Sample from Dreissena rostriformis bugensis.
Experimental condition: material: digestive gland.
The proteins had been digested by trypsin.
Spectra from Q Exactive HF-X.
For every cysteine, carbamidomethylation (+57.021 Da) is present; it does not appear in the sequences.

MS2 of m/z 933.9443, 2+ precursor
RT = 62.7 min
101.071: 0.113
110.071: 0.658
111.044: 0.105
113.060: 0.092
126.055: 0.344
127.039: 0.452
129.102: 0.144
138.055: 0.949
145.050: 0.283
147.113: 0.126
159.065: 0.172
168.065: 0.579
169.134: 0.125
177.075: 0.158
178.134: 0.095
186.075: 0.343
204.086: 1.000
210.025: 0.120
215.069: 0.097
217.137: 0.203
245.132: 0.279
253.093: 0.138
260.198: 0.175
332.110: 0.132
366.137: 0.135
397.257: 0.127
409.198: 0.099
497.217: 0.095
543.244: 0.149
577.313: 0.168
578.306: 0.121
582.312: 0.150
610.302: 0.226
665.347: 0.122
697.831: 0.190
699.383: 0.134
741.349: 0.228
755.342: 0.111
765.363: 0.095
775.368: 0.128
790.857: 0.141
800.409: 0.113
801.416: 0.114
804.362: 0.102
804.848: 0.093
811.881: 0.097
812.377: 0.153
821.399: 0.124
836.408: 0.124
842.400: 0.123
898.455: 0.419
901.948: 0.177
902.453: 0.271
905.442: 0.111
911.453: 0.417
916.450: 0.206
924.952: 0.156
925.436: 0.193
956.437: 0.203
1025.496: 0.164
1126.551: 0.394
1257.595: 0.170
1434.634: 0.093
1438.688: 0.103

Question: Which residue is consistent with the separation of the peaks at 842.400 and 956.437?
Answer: Peak-to-peak difference 114.037; matches asparagine (N), residue mass 114.043.

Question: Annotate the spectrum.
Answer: y1 +K 147.113; y2 +L 260.198; y3 +H 397.257; y6 +NST 699.383; y8 +PD 911.453; y9 +N 1025.496; y10 +T 1126.551; y11 +M 1257.595; y12^2 +H 697.831; y13^2 +D 755.342; y14^2 +I 811.881; b2 +LM 245.132; b5 +IDH 610.302; b6 +M 741.349; b7 +T 842.400; b8 +N 956.437; b14^2 804.362; y1-H2O 129.102; a2 217.137; a5 582.312; parent-H2O^2 924.952; parent-NH3^2 925.436; int(MIDH) 497.217; immonium H 110.071; y14^2 iso1 812.377

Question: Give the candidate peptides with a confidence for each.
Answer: LMIDHMTNPDNSTHLK (confidence 99%)

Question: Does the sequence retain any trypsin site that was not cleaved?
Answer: No, none.